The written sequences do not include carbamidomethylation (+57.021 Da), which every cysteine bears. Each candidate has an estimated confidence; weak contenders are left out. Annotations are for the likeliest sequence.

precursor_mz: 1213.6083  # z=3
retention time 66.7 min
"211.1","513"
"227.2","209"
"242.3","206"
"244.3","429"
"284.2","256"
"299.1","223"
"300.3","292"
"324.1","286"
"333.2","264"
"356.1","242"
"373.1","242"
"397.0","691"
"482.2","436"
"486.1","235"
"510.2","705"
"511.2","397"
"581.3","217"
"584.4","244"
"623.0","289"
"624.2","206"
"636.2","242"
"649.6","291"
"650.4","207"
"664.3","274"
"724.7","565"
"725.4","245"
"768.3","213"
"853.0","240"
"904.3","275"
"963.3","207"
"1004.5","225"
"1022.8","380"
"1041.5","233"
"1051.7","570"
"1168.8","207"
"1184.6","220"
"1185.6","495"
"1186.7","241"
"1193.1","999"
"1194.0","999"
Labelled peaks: 1041.5 y8, 211.1 b2, 324.1 b3, 510.2 b4, 1184.6 b10
Leading candidate: LPIWIADYVLASYGTGAVMAVPGHDERDFEFAK
P(correct): 60%
Runners-up: none close
Measured neutral mass: 3637.803 Da

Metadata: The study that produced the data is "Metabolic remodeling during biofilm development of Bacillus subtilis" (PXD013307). Sample species: Bacillus subtilis subsp. subtilis NCIB 3610 = ATCC 6051 = DSM 10. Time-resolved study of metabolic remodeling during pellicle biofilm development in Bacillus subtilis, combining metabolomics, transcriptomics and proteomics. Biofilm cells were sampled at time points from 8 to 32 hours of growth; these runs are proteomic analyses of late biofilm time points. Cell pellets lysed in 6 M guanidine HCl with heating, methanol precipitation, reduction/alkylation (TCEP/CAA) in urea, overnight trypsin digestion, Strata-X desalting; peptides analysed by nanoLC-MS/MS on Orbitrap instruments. Recorded for this sample: strain: NCIB 3610; material: pellicle biofilm cells; time: 28 h. Proteolysis: trypsin. Fragmentation: HCD. The fragment scans are low resolution (about ±0.5 m/z).